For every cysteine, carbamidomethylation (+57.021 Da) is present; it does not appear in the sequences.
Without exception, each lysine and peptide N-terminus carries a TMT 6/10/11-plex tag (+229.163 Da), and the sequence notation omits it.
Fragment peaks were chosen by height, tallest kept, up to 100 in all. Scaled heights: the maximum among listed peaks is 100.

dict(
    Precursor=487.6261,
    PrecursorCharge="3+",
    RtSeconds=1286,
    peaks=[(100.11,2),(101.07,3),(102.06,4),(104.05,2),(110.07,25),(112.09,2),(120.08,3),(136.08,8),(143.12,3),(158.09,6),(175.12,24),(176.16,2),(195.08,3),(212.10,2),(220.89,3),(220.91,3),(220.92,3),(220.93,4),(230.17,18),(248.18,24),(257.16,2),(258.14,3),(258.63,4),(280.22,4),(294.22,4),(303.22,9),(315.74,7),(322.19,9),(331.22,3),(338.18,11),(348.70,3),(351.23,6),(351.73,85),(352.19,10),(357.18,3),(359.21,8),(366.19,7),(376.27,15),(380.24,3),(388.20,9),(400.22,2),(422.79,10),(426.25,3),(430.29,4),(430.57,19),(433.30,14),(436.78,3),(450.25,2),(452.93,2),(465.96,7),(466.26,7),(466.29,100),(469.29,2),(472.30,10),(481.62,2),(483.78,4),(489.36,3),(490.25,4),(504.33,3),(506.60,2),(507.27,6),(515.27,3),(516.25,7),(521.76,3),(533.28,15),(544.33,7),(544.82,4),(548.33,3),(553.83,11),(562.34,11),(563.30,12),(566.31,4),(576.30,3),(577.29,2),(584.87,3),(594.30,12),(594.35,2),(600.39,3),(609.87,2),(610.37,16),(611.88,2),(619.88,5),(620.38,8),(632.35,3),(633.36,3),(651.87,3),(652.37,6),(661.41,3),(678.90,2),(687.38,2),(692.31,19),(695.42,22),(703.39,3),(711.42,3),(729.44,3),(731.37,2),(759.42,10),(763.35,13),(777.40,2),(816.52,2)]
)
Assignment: KN[Deamidated]GIAPM[Oxidation]VR
Conf.: 98%
Molecular formula: C58[13C]8H115N15[15N]2O17S | Monoisotopic mass: 1459.8587 Da | Mass error: -1.5 ppm | Organism: Oceanidesulfovibrio marinus | Residues the ladder does not order: P6-M7
Explained peaks: 104.05 imm. M; 112.09 imm. R-NH3; 158.09 y1-NH3; 175.12 y1; 230.17 tag ion; 257.16 y2-NH3; 294.22 b1(2+); 351.73 b2(2+); 380.24 b3(2+); 436.78 b4(2+); 466.29 precursor-CH4SO(3+); 472.30 b5(2+); 481.62 precursor-H2O(3+); 594.35 b7(2+); 695.42 y7-CH4SO; 759.42 y7

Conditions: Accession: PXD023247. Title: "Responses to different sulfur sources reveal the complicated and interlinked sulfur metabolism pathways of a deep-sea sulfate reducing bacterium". Source organism: Oceanidesulfovibrio marinus. Conditions of this sample: run type: fraction series; strain: CS1; material: cells. Cleaved with trypsin. How were the spectra acquired? On Q Exactive Plus, using HCD.